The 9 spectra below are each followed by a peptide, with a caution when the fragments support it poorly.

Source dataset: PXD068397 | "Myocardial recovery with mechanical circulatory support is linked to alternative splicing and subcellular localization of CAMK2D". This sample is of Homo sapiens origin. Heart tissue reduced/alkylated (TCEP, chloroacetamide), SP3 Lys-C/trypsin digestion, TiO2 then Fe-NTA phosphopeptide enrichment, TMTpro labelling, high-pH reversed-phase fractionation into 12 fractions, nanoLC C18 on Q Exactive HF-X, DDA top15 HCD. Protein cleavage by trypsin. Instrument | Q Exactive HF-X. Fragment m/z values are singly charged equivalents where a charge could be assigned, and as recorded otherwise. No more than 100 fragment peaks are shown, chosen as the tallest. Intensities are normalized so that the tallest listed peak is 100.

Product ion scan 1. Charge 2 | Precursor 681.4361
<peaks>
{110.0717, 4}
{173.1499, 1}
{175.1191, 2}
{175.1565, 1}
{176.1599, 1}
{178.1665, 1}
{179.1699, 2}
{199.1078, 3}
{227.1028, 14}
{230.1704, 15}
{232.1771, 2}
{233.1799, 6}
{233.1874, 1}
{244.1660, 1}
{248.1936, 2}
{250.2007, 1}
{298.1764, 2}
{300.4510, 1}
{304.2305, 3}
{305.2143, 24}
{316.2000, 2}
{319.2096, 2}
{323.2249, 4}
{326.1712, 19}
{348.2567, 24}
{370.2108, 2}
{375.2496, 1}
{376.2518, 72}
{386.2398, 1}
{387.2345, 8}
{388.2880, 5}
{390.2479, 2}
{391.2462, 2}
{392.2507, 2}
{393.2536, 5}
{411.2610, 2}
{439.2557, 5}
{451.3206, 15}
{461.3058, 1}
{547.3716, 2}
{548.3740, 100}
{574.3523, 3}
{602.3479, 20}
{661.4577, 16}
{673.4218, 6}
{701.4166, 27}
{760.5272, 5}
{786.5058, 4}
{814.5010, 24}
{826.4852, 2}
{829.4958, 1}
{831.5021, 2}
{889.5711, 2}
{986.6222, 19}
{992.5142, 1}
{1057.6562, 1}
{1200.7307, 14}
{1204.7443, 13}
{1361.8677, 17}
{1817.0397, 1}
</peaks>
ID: (+304.21)-APEVLPK(+304.21)
Estimated confidence: very high
Monoisotopic mass: 1360.8575 Da; Bonds covered: 6 of 6; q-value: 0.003
Explained peaks: 451.3206 [y1] | 548.3740 [y2] | 661.4577 [y3] | 760.5272 [y4] | 889.5711 [y5] | 986.6222 [y6] | 376.2518 [b1] | 602.3479 [b3] | 701.4166 [b4] | 814.5010 [b5] | 348.2567 [a1] | 574.3523 [a3] | 673.4218 [a4] | 786.5058 [a5] | 1361.8677 [precursor] | 199.1078 [internal PE-CO] | 227.1028 [internal PE] | 326.1712 [internal PEV] | 439.2557 [internal PEVL] | 305.2143 [tag ion]

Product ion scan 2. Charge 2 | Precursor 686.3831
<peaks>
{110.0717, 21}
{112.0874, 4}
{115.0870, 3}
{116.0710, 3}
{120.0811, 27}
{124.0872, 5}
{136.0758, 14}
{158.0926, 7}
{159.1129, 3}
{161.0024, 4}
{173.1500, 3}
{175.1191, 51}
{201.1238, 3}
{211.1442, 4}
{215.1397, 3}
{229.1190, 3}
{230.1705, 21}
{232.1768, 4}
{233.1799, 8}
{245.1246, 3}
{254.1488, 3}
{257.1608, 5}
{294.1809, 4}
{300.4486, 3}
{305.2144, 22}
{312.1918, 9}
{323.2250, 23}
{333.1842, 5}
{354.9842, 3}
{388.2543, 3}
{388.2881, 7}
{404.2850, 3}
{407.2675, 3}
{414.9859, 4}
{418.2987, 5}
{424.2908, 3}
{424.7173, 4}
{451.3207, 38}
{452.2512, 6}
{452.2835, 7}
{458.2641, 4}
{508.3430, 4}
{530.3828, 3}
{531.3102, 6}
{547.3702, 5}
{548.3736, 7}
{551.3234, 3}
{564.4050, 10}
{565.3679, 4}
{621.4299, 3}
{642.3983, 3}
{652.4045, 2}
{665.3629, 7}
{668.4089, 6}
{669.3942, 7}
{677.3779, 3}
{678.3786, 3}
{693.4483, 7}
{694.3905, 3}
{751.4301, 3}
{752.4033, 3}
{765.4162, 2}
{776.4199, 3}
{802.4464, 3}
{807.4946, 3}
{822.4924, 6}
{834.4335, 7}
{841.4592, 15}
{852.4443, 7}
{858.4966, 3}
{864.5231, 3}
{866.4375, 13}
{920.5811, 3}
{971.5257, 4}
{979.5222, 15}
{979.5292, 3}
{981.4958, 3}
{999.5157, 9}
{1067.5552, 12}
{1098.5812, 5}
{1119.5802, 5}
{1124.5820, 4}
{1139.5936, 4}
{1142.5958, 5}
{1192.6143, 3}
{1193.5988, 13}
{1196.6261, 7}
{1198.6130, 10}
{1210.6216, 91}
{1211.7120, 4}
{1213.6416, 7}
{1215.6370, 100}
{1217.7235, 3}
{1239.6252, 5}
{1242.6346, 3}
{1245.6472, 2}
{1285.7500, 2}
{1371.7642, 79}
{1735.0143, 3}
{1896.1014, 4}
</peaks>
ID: (+304.21)-PEFSSFVVR
Estimated confidence: very high
Monoisotopic mass: 1370.7519 Da; Bonds covered: 7 of 8; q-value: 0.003; Cleavage: one end was not made by the enzyme
Explained peaks: 175.1191 [y1] | 694.3905 [y6] | 841.4592 [y7] | 531.3102 [b2] | 678.3786 [b3] | 765.4162 [b4] | 852.4443 [b5] | 999.5157 [b6] | 1098.5812 [b7] | 158.0926 [y1-NH3] | 257.1608 [y2-NH3] | 834.4335 [b5-H2O] | 981.4958 [b6-H2O] | 677.3779 [precursor-H2O^2] | 1371.7642 [precursor] | 112.0874 [R-NH3 immonium] | 120.0811 [F immonium] | 305.2144 [tag ion]

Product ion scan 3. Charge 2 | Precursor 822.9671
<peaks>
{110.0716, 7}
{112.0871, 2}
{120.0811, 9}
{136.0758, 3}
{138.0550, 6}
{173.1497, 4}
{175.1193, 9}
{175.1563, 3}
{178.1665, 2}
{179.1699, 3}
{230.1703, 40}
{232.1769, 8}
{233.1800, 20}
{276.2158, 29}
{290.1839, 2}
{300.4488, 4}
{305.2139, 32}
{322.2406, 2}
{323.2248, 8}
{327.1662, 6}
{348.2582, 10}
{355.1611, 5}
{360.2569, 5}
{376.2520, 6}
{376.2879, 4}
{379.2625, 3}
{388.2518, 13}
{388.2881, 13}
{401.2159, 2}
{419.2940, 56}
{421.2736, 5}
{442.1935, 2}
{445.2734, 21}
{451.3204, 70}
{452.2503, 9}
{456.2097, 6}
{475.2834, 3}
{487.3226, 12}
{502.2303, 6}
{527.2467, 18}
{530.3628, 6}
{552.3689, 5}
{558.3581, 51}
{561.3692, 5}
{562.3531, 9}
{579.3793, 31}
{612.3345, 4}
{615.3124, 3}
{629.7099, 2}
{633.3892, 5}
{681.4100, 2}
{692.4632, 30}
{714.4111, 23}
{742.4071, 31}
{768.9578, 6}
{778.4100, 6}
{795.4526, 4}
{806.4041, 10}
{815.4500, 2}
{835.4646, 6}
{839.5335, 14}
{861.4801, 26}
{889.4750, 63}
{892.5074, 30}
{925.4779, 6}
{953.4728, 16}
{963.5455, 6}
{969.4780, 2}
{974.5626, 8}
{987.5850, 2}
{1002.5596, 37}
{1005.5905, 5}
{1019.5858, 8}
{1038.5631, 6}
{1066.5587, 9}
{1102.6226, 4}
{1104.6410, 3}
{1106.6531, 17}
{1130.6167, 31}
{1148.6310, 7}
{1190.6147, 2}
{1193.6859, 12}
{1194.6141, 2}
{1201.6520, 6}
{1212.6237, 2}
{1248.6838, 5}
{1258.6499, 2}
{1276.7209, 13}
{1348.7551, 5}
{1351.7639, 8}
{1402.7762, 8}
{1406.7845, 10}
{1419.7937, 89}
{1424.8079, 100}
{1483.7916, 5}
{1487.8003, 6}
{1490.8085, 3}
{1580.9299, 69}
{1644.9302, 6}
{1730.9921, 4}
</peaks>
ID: (+304.21)-M(+15.99)SD(-18.01)GLFLQK(+304.21)
Estimated confidence: moderate
Next best: (+304.21)-M(+15.99)S(-18.01)DGLFLQK(+304.21) [very low]
Same sequence; the site is what is uncertain.
Explained peaks (first sequence): 451.3204 [y1] | 579.3793 [y2] | 692.4632 [y3] | 839.5335 [y4] | 1106.6531 [y7] | 1193.6859 [y8] | 452.2503 [b1] | 806.4041 [b5] | 953.4728 [b6] | 1066.5587 [b7] | 1194.6141 [b8] | 561.3692 [y2-H2O] | 562.3531 [y2-NH3] | 475.2834 [b2-CH4SO] | 742.4071 [b5-CH4SO] | 889.4750 [b6-CH4SO] | 1002.5596 [b7-CH4SO] | 1130.6167 [b8-CH4SO] | 778.4100 [a5] | 925.4779 [a6] | 1038.5631 [a7] | 1644.9302 [precursor] | 120.0811 [F immonium] | 305.2139 [tag ion]

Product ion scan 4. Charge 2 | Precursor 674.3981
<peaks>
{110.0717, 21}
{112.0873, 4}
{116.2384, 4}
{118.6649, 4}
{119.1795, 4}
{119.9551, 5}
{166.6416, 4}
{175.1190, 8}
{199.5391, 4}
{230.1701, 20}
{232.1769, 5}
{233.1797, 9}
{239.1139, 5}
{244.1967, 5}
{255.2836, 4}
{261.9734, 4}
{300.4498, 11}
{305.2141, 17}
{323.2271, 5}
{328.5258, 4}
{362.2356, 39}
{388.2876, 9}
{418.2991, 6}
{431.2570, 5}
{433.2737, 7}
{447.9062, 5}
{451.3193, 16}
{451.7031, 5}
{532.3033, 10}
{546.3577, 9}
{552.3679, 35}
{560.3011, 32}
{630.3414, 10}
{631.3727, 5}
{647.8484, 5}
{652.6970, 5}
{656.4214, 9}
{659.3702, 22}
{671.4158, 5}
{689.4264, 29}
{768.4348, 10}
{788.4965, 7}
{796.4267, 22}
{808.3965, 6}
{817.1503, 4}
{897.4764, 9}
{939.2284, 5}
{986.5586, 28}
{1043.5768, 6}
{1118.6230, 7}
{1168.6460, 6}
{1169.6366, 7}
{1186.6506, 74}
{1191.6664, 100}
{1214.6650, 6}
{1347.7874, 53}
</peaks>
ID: (+304.21)-GS(-18.01)EVHTK(+304.21)
Estimated confidence: moderate
Next best: (+304.21)-GSE(-18.01)VHTK(+304.21) [very low]
Same sequence; the site is what is uncertain.
Explained peaks (first sequence): 451.3193 [y1] | 552.3679 [y2] | 689.4264 [y3] | 788.4965 [y4] | 986.5586 [y6] | 362.2356 [b1] | 431.2570 [b2] | 560.3011 [b3] | 659.3702 [b4] | 796.4267 [b5] | 897.4764 [b6] | 671.4158 [y3-H2O] | 532.3033 [a3] | 631.3727 [a4] | 768.4348 [a5] | 1347.7874 [precursor] | 110.0717 [H immonium] | 305.2141 [tag ion]

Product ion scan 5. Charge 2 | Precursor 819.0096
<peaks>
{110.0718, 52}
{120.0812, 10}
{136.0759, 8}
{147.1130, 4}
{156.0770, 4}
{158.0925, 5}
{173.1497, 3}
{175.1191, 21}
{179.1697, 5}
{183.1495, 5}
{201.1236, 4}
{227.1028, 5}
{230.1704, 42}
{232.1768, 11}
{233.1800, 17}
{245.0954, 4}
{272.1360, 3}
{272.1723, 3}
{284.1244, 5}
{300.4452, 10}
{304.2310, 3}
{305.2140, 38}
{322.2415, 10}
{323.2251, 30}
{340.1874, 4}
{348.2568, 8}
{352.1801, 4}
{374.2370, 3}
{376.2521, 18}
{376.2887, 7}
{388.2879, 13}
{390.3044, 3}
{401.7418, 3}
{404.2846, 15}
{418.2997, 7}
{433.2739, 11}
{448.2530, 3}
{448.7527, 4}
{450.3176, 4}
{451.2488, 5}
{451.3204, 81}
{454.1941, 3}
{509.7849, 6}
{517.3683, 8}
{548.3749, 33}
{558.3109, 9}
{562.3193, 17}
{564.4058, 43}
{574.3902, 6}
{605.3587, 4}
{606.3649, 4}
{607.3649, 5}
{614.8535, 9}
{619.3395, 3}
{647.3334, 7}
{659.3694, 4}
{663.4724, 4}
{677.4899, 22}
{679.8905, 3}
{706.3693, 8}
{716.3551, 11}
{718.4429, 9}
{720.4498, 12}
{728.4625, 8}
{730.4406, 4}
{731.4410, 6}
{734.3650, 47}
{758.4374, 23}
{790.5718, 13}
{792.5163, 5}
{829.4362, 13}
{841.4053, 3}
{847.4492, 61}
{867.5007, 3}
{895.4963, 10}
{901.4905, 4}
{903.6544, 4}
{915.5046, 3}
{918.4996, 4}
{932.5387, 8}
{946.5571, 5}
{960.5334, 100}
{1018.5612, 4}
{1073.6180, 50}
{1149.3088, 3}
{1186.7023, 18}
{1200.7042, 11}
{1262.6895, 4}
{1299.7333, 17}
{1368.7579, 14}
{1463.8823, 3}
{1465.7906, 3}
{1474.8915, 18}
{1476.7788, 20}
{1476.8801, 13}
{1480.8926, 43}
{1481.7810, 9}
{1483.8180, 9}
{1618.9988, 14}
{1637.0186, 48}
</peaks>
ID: (+304.21)-AD(-18.01)SSSILIIK(+304.21)
Estimated confidence: very low
Next best: (+304.21)-ADS(-18.01)SSILIIK(+304.21) [very low]; (+304.21)-ADSS(-18.01)SILIIK(+304.21) [very low]; (+304.21)-ADSSS(-18.01)ILIIK(+304.21) [very low]
Same sequence; the site is what is uncertain.
Explained peaks (first sequence): 451.3204 [y1] | 564.4058 [y2] | 677.4899 [y3] | 790.5718 [y4] | 903.6544 [y5] | 376.2521 [b1] | 647.3334 [b4] | 734.3650 [b5] | 847.4492 [b6] | 960.5334 [b7] | 1073.6180 [b8] | 1186.7023 [b9] | 716.3551 [b5-H2O] | 829.4362 [b6-H2O] | 348.2568 [a1] | 619.3395 [a4] | 706.3693 [a5] | 932.5387 [a7] | 1637.0186 [precursor] | 305.2140 [tag ion]

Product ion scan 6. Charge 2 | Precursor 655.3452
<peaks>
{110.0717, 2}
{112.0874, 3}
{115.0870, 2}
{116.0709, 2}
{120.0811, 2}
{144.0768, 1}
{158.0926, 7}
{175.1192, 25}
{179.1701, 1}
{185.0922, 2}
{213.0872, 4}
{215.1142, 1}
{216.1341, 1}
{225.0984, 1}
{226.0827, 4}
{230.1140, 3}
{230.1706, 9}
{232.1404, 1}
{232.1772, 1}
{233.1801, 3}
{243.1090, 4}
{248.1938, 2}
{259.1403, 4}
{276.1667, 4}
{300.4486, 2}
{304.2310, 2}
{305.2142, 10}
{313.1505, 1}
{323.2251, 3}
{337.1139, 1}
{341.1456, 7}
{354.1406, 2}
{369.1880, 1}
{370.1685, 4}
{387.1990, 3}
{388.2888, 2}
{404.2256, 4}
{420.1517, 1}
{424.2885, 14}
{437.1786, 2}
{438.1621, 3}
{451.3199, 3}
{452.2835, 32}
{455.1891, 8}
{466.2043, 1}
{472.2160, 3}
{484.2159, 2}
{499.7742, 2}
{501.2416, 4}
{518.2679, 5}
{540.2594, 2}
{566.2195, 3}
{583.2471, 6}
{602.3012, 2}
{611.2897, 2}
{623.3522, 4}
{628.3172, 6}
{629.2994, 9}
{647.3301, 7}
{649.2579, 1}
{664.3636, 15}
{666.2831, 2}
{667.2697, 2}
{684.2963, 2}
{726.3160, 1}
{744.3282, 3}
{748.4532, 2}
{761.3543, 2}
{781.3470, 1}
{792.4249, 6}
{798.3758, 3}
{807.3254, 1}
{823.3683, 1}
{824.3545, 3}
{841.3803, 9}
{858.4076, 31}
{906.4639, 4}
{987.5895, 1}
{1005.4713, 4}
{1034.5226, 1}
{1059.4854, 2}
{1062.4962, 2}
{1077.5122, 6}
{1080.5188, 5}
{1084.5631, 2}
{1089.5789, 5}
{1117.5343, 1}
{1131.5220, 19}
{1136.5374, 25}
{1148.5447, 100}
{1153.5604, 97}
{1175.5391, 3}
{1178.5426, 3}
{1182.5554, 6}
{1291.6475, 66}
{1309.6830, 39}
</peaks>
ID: (+304.21)-FPN(+0.98)QNQTR
Estimated confidence: very high
Monoisotopic mass: 1308.6747 Da; Bonds covered: 7 of 7; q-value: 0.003
Explained peaks: 175.1192 [y1] | 276.1667 [y2] | 404.2256 [y3] | 518.2679 [y4] | 761.3543 [y6] | 858.4076 [y7] | 452.2835 [b1] | 664.3636 [b3] | 792.4249 [b4] | 906.4639 [b5] | 1034.5226 [b6] | 158.0926 [y1-NH3] | 259.1403 [y2-NH3] | 387.1990 [y3-NH3] | 501.2416 [y4-NH3] | 628.3172 [y5-H2O] | 629.2994 [y5-NH3] | 744.3282 [y6-NH3] | 841.3803 [y7-NH3] | 647.3301 [b3-NH3] | 424.2885 [a1] | 1309.6830 [precursor] | 341.1456 [internal PN(+0.98)Q] | 455.1891 [internal PN(+0.98)QN] | 472.2160 [internal QNQT] | 583.2471 [internal PN(+0.98)QNQ] | 684.2963 [internal PN(+0.98)QNQT] | 112.0874 [R-NH3 immonium] | 120.0811 [F immonium] | 305.2142 [tag ion]

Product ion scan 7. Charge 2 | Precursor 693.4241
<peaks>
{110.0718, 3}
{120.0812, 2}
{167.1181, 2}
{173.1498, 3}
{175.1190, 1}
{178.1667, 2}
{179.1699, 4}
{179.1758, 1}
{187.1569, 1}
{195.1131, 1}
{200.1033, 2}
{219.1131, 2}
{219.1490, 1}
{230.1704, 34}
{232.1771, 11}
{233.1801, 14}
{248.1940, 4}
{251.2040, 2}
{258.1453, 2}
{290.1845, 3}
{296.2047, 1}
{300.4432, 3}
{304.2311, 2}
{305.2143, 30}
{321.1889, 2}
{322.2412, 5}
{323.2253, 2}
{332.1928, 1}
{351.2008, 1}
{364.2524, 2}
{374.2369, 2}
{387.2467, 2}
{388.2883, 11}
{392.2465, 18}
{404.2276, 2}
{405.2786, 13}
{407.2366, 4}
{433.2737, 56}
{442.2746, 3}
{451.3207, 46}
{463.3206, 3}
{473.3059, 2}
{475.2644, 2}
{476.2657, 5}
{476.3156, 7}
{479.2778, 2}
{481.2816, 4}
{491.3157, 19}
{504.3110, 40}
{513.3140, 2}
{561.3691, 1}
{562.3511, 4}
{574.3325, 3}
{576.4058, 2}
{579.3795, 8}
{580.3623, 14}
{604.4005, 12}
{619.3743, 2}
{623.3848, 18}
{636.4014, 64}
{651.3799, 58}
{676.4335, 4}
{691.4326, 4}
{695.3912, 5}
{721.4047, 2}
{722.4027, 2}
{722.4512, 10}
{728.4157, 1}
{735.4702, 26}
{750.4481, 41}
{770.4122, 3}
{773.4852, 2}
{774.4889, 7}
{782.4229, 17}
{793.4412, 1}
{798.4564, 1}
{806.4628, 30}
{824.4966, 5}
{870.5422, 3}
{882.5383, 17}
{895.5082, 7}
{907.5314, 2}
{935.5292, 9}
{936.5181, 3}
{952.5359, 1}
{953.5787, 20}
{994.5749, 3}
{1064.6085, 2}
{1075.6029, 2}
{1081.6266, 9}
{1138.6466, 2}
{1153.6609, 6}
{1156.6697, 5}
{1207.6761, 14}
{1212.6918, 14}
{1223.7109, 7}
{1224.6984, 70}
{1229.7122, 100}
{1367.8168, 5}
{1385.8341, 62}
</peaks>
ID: (+304.21)-QAFVGQK(+304.21)
Estimated confidence: very high
Monoisotopic mass: 1384.8324 Da; Bonds covered: 6 of 6; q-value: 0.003; Cleavage: one end was not made by the enzyme
Explained peaks: 451.3207 [y1] | 579.3795 [y2] | 636.4014 [y3] | 735.4702 [y4] | 882.5383 [y5] | 953.5787 [y6] | 433.2737 [b1] | 504.3110 [b2] | 651.3799 [b3] | 750.4481 [b4] | 935.5292 [b6] | 561.3691 [y2-H2O] | 562.3511 [y2-NH3] | 619.3743 [y3-NH3] | 405.2786 [a1] | 476.3156 [a2] | 623.3848 [a3] | 722.4512 [a4] | 907.5314 [a6] | 1385.8341 [precursor] | 120.0812 [F immonium] | 305.2143 [tag ion]

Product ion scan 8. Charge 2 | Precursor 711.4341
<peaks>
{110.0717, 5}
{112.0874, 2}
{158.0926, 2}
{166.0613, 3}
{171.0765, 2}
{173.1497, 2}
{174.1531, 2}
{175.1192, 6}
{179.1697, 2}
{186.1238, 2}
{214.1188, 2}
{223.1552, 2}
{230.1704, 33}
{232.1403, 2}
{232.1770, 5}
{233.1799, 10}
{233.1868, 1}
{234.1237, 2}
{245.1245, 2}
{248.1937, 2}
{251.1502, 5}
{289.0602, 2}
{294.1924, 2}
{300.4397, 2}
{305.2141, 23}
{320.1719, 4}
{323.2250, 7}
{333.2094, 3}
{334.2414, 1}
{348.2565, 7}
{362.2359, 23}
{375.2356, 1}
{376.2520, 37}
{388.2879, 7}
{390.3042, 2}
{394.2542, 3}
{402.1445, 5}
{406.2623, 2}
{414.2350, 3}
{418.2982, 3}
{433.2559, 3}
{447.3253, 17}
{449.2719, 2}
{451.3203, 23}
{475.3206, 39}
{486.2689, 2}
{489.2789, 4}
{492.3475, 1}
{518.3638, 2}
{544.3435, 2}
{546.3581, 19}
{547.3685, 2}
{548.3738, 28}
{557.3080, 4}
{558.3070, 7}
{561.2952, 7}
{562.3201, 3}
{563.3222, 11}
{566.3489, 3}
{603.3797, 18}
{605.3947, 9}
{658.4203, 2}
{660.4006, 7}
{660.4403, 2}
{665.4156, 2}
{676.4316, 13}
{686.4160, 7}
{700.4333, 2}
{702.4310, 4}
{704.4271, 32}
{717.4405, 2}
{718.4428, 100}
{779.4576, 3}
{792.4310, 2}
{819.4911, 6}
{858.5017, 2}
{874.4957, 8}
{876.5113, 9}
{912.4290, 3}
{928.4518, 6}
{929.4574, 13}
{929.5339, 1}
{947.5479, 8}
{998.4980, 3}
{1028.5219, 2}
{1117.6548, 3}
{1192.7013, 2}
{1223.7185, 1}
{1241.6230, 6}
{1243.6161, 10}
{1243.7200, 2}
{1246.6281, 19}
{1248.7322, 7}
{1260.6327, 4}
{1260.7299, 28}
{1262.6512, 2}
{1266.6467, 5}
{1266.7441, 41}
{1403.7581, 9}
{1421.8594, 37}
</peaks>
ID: (+304.21)-GIAGTP(+15.99)GPK(+304.21)
Estimated confidence: moderate
Explained peaks: 451.3203 [y1] | 548.3738 [y2] | 605.3947 [y3] | 718.4428 [y4] | 819.4911 [y5] | 876.5113 [y6] | 947.5479 [y7] | 362.2359 [b1] | 475.3206 [b2] | 546.3581 [b3] | 603.3797 [b4] | 704.4271 [b5] | 874.4957 [b7] | 700.4333 [y4-H2O] | 858.5017 [y6-H2O] | 929.5339 [y7-H2O] | 686.4160 [b5-H2O] | 334.2414 [a1] | 447.3253 [a2] | 518.3638 [a3] | 676.4316 [a5] | 702.4310 [precursor-H2O^2] | 1421.8594 [precursor] | 171.0765 [internal P(+15.99)G] | 305.2141 [tag ion]

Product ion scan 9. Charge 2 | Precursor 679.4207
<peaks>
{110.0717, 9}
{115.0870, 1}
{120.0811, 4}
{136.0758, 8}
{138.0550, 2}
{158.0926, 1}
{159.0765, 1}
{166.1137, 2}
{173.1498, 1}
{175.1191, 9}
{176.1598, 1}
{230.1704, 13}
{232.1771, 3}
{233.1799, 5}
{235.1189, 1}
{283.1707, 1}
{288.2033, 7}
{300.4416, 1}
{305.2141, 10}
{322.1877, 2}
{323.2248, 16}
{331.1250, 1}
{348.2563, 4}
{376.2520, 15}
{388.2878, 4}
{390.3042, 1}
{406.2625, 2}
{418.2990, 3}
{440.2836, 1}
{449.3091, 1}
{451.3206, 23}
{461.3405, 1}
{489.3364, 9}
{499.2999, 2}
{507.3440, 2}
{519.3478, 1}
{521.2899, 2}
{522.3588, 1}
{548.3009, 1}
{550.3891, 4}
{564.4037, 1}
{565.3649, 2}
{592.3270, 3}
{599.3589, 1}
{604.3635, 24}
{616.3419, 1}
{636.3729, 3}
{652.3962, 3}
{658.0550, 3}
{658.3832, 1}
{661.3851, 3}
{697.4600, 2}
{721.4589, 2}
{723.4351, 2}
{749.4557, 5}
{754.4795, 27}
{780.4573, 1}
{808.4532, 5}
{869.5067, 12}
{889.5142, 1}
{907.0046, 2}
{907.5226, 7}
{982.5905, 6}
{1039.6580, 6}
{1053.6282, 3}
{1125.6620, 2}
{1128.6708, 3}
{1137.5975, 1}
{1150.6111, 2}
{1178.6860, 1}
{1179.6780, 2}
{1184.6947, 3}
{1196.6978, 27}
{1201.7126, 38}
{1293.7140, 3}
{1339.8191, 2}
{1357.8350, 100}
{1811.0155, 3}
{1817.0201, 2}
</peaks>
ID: (+304.21)-ALN(+0.98)GFVK(+304.21)
Estimated confidence: very high
Monoisotopic mass: 1356.8262 Da; Bonds covered: 6 of 6; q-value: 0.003
Explained peaks: 451.3206 [y1] | 550.3891 [y2] | 697.4600 [y3] | 754.4795 [y4] | 869.5067 [y5] | 982.5905 [y6] | 376.2520 [b1] | 489.3364 [b2] | 604.3635 [b3] | 661.3851 [b4] | 808.4532 [b5] | 907.5226 [b6] | 889.5142 [b6-H2O] | 348.2563 [a1] | 461.3405 [a2] | 780.4573 [a5] | 1357.8350 [precursor] | 120.0811 [F immonium] | 305.2141 [tag ion]